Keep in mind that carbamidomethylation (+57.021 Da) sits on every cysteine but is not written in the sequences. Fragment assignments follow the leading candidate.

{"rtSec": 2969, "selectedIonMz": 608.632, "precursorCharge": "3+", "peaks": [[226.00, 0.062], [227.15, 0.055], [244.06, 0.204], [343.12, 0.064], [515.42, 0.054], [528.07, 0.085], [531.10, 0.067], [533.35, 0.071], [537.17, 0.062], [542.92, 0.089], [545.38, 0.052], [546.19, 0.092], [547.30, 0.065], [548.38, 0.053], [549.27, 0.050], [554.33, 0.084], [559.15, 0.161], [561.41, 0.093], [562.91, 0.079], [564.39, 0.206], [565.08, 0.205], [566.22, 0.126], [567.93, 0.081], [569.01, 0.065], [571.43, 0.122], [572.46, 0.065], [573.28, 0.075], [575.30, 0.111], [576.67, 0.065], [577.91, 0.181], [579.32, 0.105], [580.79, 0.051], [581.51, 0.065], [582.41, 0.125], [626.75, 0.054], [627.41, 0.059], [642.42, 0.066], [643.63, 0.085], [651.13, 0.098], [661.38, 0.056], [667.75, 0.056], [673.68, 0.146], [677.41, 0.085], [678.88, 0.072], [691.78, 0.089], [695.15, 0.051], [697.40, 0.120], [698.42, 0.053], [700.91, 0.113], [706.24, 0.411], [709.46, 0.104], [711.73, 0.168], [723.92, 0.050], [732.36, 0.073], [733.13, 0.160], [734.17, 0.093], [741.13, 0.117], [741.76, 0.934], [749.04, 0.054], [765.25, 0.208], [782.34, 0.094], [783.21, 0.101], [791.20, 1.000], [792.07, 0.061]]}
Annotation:
244.06 b2
343.12 b3
546.19 b10^2
554.33 y4-17
571.43 y4
677.41 y10^2
700.91 b12^2
706.24 y11^2
741.76 y12^2
765.25 b13^2
791.20 y13^2
Possible identities:
* DQVAGRPTHQYFKNY	99%
Modified residues: none | Formula: C82H118N24O24 | Calculated monoisotopic mass: 1822.8751 Da | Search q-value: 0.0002 | Protein's organism: Schizosaccharomyces pombe | Measured neutral mass: 1822.874 Da | Order not shown by the fragments: D1-Q2, R6-Q10, N14-Y15

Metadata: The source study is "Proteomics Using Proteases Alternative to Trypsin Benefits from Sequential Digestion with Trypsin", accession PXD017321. Source organism: Schizosaccharomyces pombe OY26. The study compares proteases alternative to trypsin (elastase, AspN, GluC, chymotrypsin, proteinase K), alone or in sequential digestion with trypsin, for protein identification and sequence coverage in fission yeast whole cell lysates. The runs deposited here are replicate digests of one lysate with AspN or GluC. Sample details: strain: oy26; material: whole cell lysate; extract: in-gel digest with AspN. Proteolytic enzyme: Asp-N. MS/MS on LTQ Orbitrap Elite, fragmentation by CID. Fragment m/z values are accurate only to about 0.5.